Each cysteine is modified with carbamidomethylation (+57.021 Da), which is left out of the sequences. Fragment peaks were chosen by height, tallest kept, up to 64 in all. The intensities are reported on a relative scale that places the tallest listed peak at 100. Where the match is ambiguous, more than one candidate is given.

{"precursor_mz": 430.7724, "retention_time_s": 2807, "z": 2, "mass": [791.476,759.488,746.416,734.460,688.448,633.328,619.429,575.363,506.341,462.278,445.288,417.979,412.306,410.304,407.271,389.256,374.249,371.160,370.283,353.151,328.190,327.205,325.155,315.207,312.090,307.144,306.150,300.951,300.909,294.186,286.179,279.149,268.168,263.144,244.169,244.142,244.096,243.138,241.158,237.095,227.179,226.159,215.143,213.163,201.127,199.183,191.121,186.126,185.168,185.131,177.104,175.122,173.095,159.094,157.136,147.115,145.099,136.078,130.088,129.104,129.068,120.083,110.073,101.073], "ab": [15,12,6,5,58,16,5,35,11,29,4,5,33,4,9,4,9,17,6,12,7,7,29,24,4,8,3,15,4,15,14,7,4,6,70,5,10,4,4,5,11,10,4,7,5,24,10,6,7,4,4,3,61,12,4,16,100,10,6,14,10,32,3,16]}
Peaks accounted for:
- y(1) +K, 147.115
- y(2) +P, 244.169
- y(3) +A, 315.207
- y(4) +F, 462.278
- y(5) +L, 575.363
- y(6) +L, 688.448
- y(7) +A, 759.488
- b(2) +TA, 173.095
- b(3) +L, 286.179
- y(1)-H2O, 129.104
- y(1)-NH3, 130.088
- y(2)-H2O, 226.159
- b(3)-H2O, 268.168
- a(2), 145.099
- internal-AL-CO, 157.136
- internal-AL, 185.131
- internal-LL-CO, 199.183
- internal-LL, 227.179
- internal-LLF, 374.249
- internal-ALLF, 445.288
- F immonium, 120.083
Best match: TALLFAPK, confident, 99%
Modifications: none | Molecular formula: C42H69N9O10 | Theoretical neutral mass: 859.5167 Da | Bond coverage: 7 of 7 | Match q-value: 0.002 | Neutral mass: 859.530 Da | Termini: one end was not made by the enzyme | Order not shown by the fragments: none

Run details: Experimental condition: material: bacterial cells; medium: meat simulation medium; time: exponential growth phase. Enzymatic digestion was performed using trypsin. MS/MS on Q Exactive HF-X, fragmentation by HCD.